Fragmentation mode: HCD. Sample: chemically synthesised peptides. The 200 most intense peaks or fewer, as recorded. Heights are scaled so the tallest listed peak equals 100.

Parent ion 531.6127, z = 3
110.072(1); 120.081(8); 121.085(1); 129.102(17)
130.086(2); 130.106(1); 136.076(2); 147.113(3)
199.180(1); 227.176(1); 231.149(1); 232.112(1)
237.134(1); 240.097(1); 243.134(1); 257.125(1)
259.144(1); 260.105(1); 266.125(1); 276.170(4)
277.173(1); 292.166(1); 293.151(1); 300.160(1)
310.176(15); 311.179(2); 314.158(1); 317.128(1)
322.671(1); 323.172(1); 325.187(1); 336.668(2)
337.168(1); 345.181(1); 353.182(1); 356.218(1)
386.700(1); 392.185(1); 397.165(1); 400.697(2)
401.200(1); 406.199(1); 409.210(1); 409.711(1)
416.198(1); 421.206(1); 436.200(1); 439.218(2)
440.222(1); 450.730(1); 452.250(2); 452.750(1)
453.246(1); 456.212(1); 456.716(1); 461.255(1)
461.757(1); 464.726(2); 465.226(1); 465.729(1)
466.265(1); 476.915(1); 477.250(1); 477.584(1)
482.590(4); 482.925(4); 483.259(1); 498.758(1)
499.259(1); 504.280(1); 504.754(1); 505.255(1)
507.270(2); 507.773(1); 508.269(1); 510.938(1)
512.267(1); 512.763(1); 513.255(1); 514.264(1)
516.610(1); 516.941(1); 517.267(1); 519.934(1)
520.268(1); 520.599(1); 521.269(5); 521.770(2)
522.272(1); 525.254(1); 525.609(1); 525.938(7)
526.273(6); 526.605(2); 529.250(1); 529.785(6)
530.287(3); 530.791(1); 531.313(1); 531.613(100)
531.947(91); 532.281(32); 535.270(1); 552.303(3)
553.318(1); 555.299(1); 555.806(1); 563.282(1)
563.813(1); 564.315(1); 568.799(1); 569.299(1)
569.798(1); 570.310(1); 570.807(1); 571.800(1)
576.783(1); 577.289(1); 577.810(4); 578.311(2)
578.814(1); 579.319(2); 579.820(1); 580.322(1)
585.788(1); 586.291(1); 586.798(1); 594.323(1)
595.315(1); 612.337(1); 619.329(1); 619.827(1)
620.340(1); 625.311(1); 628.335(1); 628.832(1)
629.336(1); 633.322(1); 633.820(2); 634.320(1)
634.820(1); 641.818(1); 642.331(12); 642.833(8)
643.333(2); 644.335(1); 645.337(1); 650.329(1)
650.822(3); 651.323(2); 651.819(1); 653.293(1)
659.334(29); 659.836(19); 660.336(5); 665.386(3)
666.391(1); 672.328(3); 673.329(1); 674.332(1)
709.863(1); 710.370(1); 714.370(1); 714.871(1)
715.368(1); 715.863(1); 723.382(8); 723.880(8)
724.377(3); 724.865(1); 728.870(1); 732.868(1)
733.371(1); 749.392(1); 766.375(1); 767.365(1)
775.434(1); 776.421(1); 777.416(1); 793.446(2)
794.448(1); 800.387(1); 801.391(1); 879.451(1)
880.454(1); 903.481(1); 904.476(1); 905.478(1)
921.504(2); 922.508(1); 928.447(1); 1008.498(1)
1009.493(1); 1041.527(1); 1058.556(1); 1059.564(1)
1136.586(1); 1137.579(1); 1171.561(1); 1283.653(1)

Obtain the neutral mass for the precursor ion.
With 1.00728 as the proton mass, (m/z − 1.00728) × 3 = 1591.816 Da.

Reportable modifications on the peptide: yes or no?
Yes, it bears carbamidomethylation on C3.

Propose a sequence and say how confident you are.
FKC(+57.02)VHQQLLEYK
Assignment confidence: confident
Not ruled out: n/a

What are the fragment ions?
110.072 H immonium
120.081 F immonium
121.085 F immonium isotope
129.102 y1-H2O+
130.086 y1-NH3+
130.106 y1-H2O+ isotope
136.076 Y immonium
147.113 y1+
199.180 int. LL-CO
227.176 int. LL
232.112 int. C(+57.02)V-CO
237.134 int. VH
243.134 int. LE
257.125 int. QQ
259.144 b2-NH3+
260.105 int. C(+57.02)V
266.125 int. HQ
276.170 b2+
277.173 b2+ isotope
292.166 y2-H2O+
293.151 y2-NH3+
310.176 y2+
311.179 y2+ isotope
336.668 b5++
337.168 b5++ isotope
356.218 int. LLE
392.185 b6-NH3++
397.165 int. C(+57.02)VH
400.697 b6++
401.200 b6++ isotope
406.199 int. LEY
421.206 y3-H2O+
436.200 b3+
439.218 y3+
440.222 y3+ isotope
452.250 y7-H2O++
452.750 y7-H2O++ isotope
456.212 b7-NH3++
456.716 b7-NH3++ isotope
461.255 y7++
461.757 y7++ isotope
464.726 b7++
465.226 b7++ isotope
465.729 b7++ 2nd isotope
482.590 y11+++
482.925 y11+++ isotope
483.259 y11+++ 2nd isotope
507.270 int. HQQL
508.269 int. HQQL isotope
512.267 b8-H2O++
521.269 b8++
521.770 b8++ isotope
522.272 b8++ 2nd isotope
525.609 prec-H2O+++
525.938 prec-NH3+++
526.273 prec-NH3+++ isotope
526.605 prec-NH3+++ 2nd isotope
529.785 y8++
530.287 y8++ isotope
530.791 y8++ 2nd isotope
531.613 prec+++
531.947 prec+++ isotope
532.281 prec+++ 2nd isotope
535.270 b4+
552.303 y4+
569.299 b9-NH3++
569.798 b9-NH3++ isotope
570.310 y9-H2O++
570.807 y9-H2O++ isotope
577.810 b9++
578.311 b9++ isotope
578.814 b9++ 2nd isotope
633.322 b10-H2O++
633.820 b10-NH3++
634.320 b10-NH3++ isotope
634.820 b10-NH3++ 2nd isotope
642.331 b10++
642.833 b10++ isotope
643.333 b10++ 2nd isotope
644.335 a5+
645.337 a5+ isotope
650.329 y10-H2O++
650.822 y10-NH3++
651.323 y10-NH3++ isotope
651.819 y10-NH3++ 2nd isotope
659.334 y10++
659.836 y10++ isotope
660.336 y10++ 2nd isotope
665.386 y5+
666.391 y5+ isotope
672.328 b5+
673.329 b5+ isotope
674.332 b5+ 2nd isotope
714.370 y11-H2O++
723.382 y11++
723.880 y11++ isotope
724.377 y11++ 2nd isotope
775.434 y6-H2O+
776.421 y6-NH3+
793.446 y6+
794.448 y6+ isotope
800.387 b6+
801.391 b6+ isotope
904.476 y7-NH3+
905.478 y7-NH3+ isotope
921.504 y7+
922.508 y7+ isotope
928.447 b7+
1041.527 b8+
1058.556 y8+
1059.564 y8+ isotope
1283.653 b10+